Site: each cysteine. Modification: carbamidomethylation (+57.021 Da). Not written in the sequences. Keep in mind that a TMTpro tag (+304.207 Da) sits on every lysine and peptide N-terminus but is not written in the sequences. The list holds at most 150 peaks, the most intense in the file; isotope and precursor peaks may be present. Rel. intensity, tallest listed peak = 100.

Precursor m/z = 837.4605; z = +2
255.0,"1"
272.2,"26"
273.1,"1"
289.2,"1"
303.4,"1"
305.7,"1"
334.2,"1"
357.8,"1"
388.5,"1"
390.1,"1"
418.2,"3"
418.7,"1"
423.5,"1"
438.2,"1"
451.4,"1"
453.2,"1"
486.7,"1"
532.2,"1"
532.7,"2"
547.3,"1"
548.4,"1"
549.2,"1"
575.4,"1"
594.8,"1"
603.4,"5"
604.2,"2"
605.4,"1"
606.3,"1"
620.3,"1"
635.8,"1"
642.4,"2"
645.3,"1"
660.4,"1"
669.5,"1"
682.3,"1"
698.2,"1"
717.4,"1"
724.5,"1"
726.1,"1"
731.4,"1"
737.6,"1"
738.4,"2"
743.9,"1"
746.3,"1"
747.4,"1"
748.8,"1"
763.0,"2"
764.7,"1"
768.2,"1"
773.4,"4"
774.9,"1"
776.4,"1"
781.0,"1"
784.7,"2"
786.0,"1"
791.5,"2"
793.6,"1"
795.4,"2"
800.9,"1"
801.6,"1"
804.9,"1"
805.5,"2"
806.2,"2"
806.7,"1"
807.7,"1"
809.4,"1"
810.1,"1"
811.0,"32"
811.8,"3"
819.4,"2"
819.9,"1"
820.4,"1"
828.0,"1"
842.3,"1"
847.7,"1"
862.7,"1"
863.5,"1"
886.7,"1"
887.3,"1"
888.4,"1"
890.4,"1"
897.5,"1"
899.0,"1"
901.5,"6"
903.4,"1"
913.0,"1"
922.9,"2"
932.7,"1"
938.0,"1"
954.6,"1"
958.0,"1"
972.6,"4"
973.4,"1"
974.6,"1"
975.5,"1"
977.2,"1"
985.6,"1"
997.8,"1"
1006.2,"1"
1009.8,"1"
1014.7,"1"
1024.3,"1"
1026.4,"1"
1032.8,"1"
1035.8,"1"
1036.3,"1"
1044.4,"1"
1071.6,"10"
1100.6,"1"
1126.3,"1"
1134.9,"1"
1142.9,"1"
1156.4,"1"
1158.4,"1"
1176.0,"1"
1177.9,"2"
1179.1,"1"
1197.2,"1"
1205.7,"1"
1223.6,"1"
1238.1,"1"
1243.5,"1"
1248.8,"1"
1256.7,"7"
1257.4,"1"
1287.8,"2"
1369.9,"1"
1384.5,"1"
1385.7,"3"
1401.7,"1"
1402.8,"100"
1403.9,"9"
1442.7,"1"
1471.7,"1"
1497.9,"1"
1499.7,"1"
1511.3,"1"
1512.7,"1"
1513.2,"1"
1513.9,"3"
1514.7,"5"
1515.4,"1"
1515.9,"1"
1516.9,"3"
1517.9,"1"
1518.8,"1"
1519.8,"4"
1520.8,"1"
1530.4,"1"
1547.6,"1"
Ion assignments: 272.2: y2 +PR, 773.4: y7, 1256.7: y12, 418.2: b1 +L, 972.6: b7, 1287.8: b10 +VSE, 1402.8: b11 +D, 1385.7: b11-NH3, 1071.6: b8 or y10, 973.4: b7+i, 1403.9: b11+i
Candidates:
* LNAGLQAVSEDPR	99%
Theoretical neutral mass: 1672.9069 Da; Explained intensity: 49%; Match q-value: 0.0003

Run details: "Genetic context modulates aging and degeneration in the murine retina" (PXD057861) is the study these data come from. organism=Mus musculus. The sample: material: retina; mixed conditions: nine mouse strains at 4, 12 and 18 months, both sexes, plus pooled carrier channel. The proteins underwent trypsin digestion. Acquisition details: instrument Orbitrap Eclipse, fragmentation CID. Low-resolution MS/MS; allow 0.5 m/z on fragment masses.